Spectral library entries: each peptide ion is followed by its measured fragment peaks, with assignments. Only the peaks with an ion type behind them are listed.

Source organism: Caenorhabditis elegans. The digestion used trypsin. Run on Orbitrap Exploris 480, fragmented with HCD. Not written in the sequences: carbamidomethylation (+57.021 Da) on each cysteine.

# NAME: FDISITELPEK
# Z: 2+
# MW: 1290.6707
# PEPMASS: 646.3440
| mz | Intensity | Annotation |
| ---: | ---: | ---: |
| 120.081 | 93 | imm(F) |
| 147.112 | 17 | y1+ |
| 201.123 | 33 | internal IS |
| 235.108 | 30 | a2+ |
| 263.102 | 85 | b2+ |
| 373.209 | 100 | y3+ |
| 445.207 | 25 | b4-H2O+ |
| 486.293 | 19 | y4+ |
| 716.384 | 63 | y6+ |
| 829.464 | 45 | y7+ |
| 916.493 | 82 | y8+ |
Reliability: secure

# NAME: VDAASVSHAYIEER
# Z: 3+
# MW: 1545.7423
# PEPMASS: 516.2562
| mz | Intensity | Annotation |
| ---: | ---: | ---: |
| 136.075 | 36 | imm(Y) |
| 175.118 | 89 | y1+ |
| 187.107 | 93 | a2+ |
| 215.101 | 92 | b2+ |
| 258.107 | 21 | internal DAA |
| 258.142 | 16 | a3+ |
| 286.139 | 29 | b3+ |
| 304.161 | 45 | y2+ |
| 426.196 | 13 | b5-H2O+ |
| 459.225 | 54 | y7++ |
| 502.740 | 47 | y8++ |
| 546.284 | 14 | y4+ |
| 552.279 | 13 | y9++ |
| 595.787 | 72 | y10++ |
| 631.302 | 43 | y11++ |
| 666.829 | 89 | y12++ |
| 709.346 | 66 | y5+ |
| 724.344 | 100 | y13++ |
| 780.385 | 84 | y6+ |
| 917.441 | 43 | y7+ |
| 1004.477 | 97 | y8+ |
| 1103.550 | 18 | y9+ |
| 1190.584 | 18 | y10+ |
Reliability: secure

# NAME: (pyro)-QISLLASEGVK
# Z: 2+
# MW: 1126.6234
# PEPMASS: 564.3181
| mz | Intensity | Annotation |
| ---: | ---: | ---: |
| 129.102 | 20 | y1-H2O+ |
| 130.085 | 12 | y1-NH3+ |
| 147.112 | 27 | y1+ |
| 197.128 | 7 | a2+ |
| 303.205 | 17 | y3+ |
| 312.154 | 15 | b3+ |
| 397.242 | 20 | a4+ |
| 407.229 | 27 | b4-H2O+ |
| 414.233 | 7 | y4-H2O+ |
| 425.241 | 35 | b4+ |
| 519.272 | 39 | y5+ |
| 538.315 | 8 | b5+ |
| 590.312 | 100 | y6+ |
| 703.393 | 80 | y7+ |
| 816.476 | 9 | y8+ |
Reliability: secure

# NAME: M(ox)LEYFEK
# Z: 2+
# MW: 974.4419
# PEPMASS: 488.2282
| mz | Intensity | Annotation |
| ---: | ---: | ---: |
| 120.080 | 82 | imm(F) |
| 129.102 | 74 | y1-H2O+ |
| 130.086 | 33 | y1-NH3+ |
| 136.075 | 97 | imm(Y) |
| 147.112 | 83 | y1+ |
| 233.131 | 89 | a2+ |
| 258.143 | 26 | y2-H2O+ |
| 261.125 | 26 | b2+ |
| 276.156 | 32 | y2+ |
| 390.169 | 14 | b3+ |
| 406.200 | 12 | y3-NH3+ |
| 423.224 | 29 | y3+ |
| 456.228 | 100 | parent-CH4SO++ |
| 586.284 | 48 | y4+ |
| 636.298 | 16 | b5-CH4SO+ |
| 697.311 | 22 | y5-H2O+ |
| 828.414 | 22 | y6+ |
Reliability: secure